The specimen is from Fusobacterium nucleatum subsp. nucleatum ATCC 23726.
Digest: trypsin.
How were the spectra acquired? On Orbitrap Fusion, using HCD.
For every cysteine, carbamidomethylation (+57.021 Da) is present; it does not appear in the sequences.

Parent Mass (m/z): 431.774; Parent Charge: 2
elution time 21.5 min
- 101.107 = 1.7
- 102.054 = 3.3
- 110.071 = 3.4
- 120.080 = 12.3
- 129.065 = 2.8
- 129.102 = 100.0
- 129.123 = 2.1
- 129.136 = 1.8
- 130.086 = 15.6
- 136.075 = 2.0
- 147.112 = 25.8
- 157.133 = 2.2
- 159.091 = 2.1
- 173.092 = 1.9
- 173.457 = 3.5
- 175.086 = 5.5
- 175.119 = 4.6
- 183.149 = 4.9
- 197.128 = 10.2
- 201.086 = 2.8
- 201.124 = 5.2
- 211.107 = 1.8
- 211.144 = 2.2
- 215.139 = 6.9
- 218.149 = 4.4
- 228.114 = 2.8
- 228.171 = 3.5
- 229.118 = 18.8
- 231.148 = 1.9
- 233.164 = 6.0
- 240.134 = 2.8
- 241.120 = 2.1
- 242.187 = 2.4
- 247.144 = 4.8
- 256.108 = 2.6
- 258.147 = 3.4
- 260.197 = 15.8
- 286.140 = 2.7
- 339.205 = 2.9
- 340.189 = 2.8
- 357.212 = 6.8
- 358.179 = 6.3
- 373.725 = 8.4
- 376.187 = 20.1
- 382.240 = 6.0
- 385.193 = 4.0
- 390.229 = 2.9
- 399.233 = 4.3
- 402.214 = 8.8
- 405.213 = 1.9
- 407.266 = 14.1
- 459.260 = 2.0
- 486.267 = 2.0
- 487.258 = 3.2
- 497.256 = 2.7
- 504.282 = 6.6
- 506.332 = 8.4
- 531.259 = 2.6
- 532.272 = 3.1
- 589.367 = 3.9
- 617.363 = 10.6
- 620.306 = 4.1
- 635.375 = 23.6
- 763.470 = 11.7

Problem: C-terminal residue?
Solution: Lysine, symbol K.

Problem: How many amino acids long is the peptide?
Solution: Its length is 7 residues.

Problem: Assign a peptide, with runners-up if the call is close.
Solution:
1) VKEVFIK, probability 99%

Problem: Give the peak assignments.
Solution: 129.102 (y1-18) | 147.112 (y1) | 635.375 (y5) | 376.187 (EVF internal) | 260.197 (y2) | 130.086 (y1-17) | 407.266 (y3) | 120.080 (imm(F)) | 763.470 (y6) | 617.363 (y5-18) | 506.332 (y4) | 373.725 (y6-17^2) | 357.212 (b3) | 504.282 (KEVF internal) | 382.240 (y6^2) | 228.171 (b2) | 102.054 (imm(E)) | 339.205 (b3-18) | 340.189 (b3-17) | 242.187 (y2-18) | 211.144 (b2-17) | 101.107 (imm(K))

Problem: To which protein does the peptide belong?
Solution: Efflux transporter, RND family, MFP subunit (HMPREF0397_1343, D5RDQ8), residues 76 to 82.

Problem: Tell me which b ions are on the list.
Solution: b2 and b3.

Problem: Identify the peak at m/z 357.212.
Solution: That's b3 at m/z 357.212, in other words the first 3 residues (VKE), charge 1+.

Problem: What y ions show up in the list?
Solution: y1, y2, y3, y4, y5 and y6.